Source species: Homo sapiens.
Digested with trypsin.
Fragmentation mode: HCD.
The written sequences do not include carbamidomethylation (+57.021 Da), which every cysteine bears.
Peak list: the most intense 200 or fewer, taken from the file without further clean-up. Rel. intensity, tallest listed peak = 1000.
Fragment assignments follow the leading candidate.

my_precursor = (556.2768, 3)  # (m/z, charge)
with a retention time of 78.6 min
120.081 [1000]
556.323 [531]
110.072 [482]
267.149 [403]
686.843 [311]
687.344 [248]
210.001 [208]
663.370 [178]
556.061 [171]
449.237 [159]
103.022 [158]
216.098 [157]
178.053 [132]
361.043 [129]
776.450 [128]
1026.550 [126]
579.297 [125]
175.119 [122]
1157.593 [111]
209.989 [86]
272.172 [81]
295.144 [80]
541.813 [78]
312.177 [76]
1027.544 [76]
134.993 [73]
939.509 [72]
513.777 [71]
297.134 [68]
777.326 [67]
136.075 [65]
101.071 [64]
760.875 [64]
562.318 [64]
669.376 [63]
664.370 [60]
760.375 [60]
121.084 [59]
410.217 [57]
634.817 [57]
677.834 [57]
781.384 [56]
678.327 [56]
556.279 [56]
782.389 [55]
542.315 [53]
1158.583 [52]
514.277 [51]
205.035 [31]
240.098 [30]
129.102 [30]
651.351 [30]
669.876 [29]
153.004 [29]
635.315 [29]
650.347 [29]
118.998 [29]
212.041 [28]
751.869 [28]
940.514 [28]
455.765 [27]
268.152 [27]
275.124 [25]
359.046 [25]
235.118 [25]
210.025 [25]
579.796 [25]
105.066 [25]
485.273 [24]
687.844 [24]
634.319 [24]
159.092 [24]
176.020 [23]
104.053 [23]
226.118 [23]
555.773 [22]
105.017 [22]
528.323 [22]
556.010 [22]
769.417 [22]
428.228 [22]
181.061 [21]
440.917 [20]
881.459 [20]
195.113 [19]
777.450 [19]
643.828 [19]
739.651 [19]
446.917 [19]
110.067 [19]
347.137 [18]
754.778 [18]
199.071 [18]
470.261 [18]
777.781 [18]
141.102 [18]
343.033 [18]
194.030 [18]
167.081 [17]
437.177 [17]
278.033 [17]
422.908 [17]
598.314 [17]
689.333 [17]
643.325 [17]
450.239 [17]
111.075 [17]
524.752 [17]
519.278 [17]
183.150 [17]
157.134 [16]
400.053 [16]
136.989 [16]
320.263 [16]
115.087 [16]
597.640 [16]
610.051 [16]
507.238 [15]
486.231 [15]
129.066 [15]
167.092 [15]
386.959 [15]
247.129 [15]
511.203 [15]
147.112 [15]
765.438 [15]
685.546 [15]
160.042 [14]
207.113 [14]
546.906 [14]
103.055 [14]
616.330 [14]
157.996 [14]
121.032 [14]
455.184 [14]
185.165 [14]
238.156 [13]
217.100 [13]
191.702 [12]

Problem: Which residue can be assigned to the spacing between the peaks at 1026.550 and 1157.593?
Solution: The interval measures 131.043 and matches methionine (M), residue mass 131.040.

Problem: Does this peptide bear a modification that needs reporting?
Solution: No, none.

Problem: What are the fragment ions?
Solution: 175.119 (y1); 312.177 (y2); 449.237 (y3); 562.318 (y4); 663.370 (y5); 776.450 (y6); 939.509 (y7); 470.261 (y7(2+)); 1026.550 (y8); 513.777 (y8(2+)); 1157.593 (y9); 579.297 (y9(2+)); 643.325 (y10(2+)); 686.843 (y11(2+)); 760.375 (y12(2+)); 295.144 (b2); 678.327 (b11(2+)); 634.319 (y10-H2O(2+)); 634.817 (y10-NH3(2+)); 677.834 (y11-H2O(2+)); 751.869 (y12-NH3(2+)); 267.149 (a2); 556.279 (prec(3+)); 216.098 (int SQ); 247.129 (int HH-CO); 275.124 (int HH); 347.137 (int SQM); 101.071 (immonium Q); 104.053 (immonium M); 110.072 (immonium H); 120.081 (immonium F); 136.075 (immonium Y); 111.075 (immonium H 13C); 121.084 (immonium F 13C); 217.100 (int SQ 13C); 268.152 (a2 13C); 450.239 (y3 13C); 514.277 (y8(2+) 13C); 579.796 (y9(2+) 13C); 635.315 (y10-NH3(2+) 13C); 643.828 (y10(2+) 13C); 664.370 (y5 13C); 687.344 (y11(2+) 13C); 687.844 (y11(2+) 13C2); 760.875 (y12(2+) 13C); 777.450 (y6 13C); 940.514 (y7 13C); 1027.544 (y8 13C)

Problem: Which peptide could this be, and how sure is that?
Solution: FFSQMSYLTIHHR [99%]

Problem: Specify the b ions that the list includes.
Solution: b2 and b11.

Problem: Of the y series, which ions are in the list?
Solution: y1, y2, y3, y4, y5, y6, y7, y8, y9, y10, y11 and y12.

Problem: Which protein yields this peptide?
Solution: Zinc finger protein 12 (ZNF12, P17014), residues 557 to 569.

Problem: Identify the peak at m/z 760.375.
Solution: Peak m/z 760.375 -> y12(2+): the last 12 residues (FSQMSYLTIHHR), charge 2+.